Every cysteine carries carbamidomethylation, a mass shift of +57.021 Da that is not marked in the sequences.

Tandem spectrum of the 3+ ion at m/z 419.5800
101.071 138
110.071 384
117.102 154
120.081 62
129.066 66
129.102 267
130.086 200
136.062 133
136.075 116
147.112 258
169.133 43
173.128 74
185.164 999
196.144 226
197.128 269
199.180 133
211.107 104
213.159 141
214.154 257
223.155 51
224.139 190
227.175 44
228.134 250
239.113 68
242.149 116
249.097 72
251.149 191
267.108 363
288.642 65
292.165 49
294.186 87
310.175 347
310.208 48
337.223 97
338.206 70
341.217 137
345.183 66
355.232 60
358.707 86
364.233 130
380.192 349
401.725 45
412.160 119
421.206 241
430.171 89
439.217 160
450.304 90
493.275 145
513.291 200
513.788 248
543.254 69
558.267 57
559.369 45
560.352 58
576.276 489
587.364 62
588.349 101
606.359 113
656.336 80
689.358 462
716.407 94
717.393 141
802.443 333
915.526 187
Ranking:
1. LVQLILHEYK isolated at M+1 (65%)
2. LVQ(+0.98)LILHEYK (25%)
Deamidation and a 13C precursor both add about 1 Da.
Neutral mass: 1255.718 Da (M+1 peak)
Fragment ions for the first candidate:
101.071 138 immonium Q
110.071 384 immonium H
117.102 154 unknown
120.081 62 unknown
129.066 66 unknown
129.102 267 y1-H2O
130.086 200 y1-NH3
136.062 133 unknown
136.075 116 immonium Y
147.112 258 y1
169.133 43 unknown
173.128 74 unknown
185.164 999 a2
196.144 226 unknown
197.128 269 unknown
199.180 133 LI-CO internal
211.107 104 y3-H2O^2
213.159 141 b2
214.154 257 QL-CO internal
223.155 51 LH-CO internal
224.139 190 unknown
227.175 44 LI internal
228.134 250 VQ internal
239.113 68 HE-CO internal
242.149 116 QL internal
249.097 72 HE-H2O internal
251.149 191 LH internal
267.108 363 HE internal
288.642 65 y4^2
292.165 49 y2-H2O
294.186 87 unknown
310.175 347 y2
310.208 48 unknown
337.223 97 unknown
338.206 70 unknown
341.217 137 b3
345.183 66 y5^2
355.232 60 QLI internal
358.707 86 unknown
364.233 130 ILH internal
380.192 349 LHE internal
401.725 45 y6^2
412.160 119 HEY-H2O internal
421.206 241 y3-H2O
430.171 89 HEY internal
439.217 160 y3
450.304 90 unknown
493.275 145 ILHE internal
513.291 200 y8-H2O^2
513.788 248 y8-NH3^2
543.254 69 LHEY internal
558.267 57 y4-H2O
559.369 45 unknown
560.352 58 unknown
576.276 489 y4
587.364 62 unknown
588.349 101 unknown
606.359 113 unknown
656.336 80 unknown
689.358 462 y5
716.407 94 unknown
717.393 141 unknown
802.443 333 y6
915.526 187 y7

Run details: The specimen is from Homo sapiens. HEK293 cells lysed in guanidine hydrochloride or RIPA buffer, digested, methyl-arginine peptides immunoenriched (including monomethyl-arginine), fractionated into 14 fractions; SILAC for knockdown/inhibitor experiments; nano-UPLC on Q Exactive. Conditions of this sample: strain: HEK293; material: cells; extract: total proteome; method: SILAC labelling; fraction: 08. Digest: trypsin. Fragmentation method: HCD.